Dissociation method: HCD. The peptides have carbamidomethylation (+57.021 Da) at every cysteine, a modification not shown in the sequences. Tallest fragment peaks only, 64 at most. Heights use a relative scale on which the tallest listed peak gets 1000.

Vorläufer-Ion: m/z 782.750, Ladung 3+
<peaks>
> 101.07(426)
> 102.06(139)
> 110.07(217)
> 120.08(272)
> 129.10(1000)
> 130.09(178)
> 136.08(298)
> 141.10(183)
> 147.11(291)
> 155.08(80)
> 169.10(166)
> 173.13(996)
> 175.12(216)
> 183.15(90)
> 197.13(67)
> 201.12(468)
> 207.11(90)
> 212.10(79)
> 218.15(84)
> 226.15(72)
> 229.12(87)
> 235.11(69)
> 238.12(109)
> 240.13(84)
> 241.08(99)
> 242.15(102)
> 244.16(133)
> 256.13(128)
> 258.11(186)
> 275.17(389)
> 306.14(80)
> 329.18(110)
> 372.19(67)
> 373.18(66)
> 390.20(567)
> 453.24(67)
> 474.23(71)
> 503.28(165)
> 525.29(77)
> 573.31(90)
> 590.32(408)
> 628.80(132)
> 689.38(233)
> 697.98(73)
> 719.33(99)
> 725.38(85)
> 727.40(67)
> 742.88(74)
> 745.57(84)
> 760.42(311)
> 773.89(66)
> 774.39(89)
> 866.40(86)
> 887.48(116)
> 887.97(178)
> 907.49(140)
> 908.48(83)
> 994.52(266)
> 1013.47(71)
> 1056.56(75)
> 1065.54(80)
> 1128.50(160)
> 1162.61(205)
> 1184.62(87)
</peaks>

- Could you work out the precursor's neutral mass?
  A neutral mass of 2345.228 Da follows from (m/z − 1.00728) × 3.

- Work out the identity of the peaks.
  {"y1": 147.11, "y2": 218.15, "y3": 275.17, "y4": 390.20, "y5": 503.28, "y6": 590.32, "y7": 689.38, "y8": 760.42, "y9": 907.49, "y10": 994.52, "y12": 1162.61, "b2": 201.12, "b3": 329.18, "b11": 1184.62, "y1-H2O": 129.10, "y1-NH3": 130.09, "y4-H2O": 372.19, "a2": 173.13, "PA-CO internal": 141.10, "PA internal": 169.10, "SF-CO internal": 207.11, "LN(+0.98) internal": 229.12, "SF internal": 235.11, "PAS-H2O internal": 238.12, "LQ internal": 242.15, "PAS internal": 256.13, "QE internal": 258.11, "ASF internal": 306.14, "PASFA internal": 474.23, "PASFAV internal": 573.31, "imm Q": 101.07, "imm E": 102.06, "imm F": 120.08}

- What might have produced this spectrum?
  SLQESGLKVNQPASFAVSLN(+0.98)GAK [99%]

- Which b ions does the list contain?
  b2, b3 and b11.

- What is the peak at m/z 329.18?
  m/z 329.18 is identified as b3, representing the first 3 residues (SLQ), charge 1+.

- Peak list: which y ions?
  y1, y2, y3, y4, y5, y6, y7, y8, y9, y10 and y12.